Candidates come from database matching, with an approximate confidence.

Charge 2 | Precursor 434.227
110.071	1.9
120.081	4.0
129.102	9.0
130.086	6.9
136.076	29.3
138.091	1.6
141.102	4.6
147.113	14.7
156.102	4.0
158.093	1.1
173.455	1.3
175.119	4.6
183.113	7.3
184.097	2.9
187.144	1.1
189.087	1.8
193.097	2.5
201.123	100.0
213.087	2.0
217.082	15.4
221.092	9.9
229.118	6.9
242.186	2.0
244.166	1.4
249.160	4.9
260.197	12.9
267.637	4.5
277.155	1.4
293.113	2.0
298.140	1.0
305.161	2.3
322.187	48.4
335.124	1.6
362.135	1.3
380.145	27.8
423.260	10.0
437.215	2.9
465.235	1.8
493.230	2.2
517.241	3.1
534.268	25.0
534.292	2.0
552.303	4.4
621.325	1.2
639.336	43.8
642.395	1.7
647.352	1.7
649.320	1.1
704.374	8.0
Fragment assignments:
ion	m/z
y1	147.113
y2	260.197
y3	423.260
y4	552.303
y5	639.336
b2	229.118
y1-H2O	129.102
y1-NH3	130.086
y2-H2O	242.186
y4-H2O	534.292
y5-H2O	621.325
b3-H2O	298.140
a2	201.123
int. SE-CO	189.087
int. SE	217.082
int. YI-CO	249.160
int. YI	277.155
int. EY	293.113
int. SEY-H2O	362.135
int. SEY	380.145
int. LSEY	493.230
imm. Y	136.076
Suggested sequence: DLSEYIK - very strong
Modifications: none; Calculated monoisotopic mass: 866.4385 Da; Intensity explained: 66%; Cleavages seen: 5 of 6; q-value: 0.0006
Probably mixed in: YGIPDFR, 2+, precursor 434.22. Ions: y1 175.119, b2 221.092, y2 322.187, y3 437.215, y4 534.268, y5 647.352, y6 704.374

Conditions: Species in the dataset: Sulfurospirillum multivorans and Sulfurospirillum cavolei NBRC 109482. Recorded for this sample: material: cells; extract: crude extract, short SDS gel cleanup. The peptides come from proteins digested with trypsin. MS2 spectra: HCD, acquired on Orbitrap Fusion.